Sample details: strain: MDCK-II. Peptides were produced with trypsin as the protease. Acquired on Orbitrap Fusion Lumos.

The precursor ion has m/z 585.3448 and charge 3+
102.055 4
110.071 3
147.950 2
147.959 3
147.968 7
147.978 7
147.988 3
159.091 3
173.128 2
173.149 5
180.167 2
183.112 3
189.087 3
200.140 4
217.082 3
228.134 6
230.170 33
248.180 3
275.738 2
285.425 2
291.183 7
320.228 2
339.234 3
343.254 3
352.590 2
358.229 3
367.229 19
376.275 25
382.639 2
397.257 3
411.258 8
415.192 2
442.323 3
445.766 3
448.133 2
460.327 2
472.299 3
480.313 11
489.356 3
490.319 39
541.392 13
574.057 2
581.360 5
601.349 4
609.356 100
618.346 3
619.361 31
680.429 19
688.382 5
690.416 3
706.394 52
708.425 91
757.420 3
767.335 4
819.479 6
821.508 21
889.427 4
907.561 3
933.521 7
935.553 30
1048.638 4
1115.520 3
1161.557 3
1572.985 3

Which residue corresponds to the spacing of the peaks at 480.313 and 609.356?
Gap of 129.043 observed, consistent with residue mass 129.043 for glutamate (E).

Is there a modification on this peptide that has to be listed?
Yes; a TMT 6/10/11-plex tag on the N-terminus and a TMT 6/10/11-plex tag on K11.

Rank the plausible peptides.
1) (+229.16)-HLEVLNLSENK(+229.16), probability 0.99

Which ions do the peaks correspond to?
mz,ion
609.356,b3
708.425,b4
706.394,y4
490.319,y2
230.170,cleaved tag
619.361,y3
935.553,b6
376.275,y1
821.508,b5
367.229,b1
680.429,a4
480.313,b2
411.258,b5^2+
933.521,y6
819.479,y5
228.134,internal-LN
688.382,y4-H2O
581.360,a3
1048.638,b7
601.349,y3-H2O
102.055,imm. E
200.140,internal-LN-CO
907.561,a6
690.416,b4-H2O
110.071,imm. H
339.234,a1
189.087,internal-SE-CO
217.082,internal-SE

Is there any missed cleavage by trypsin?
None were missed.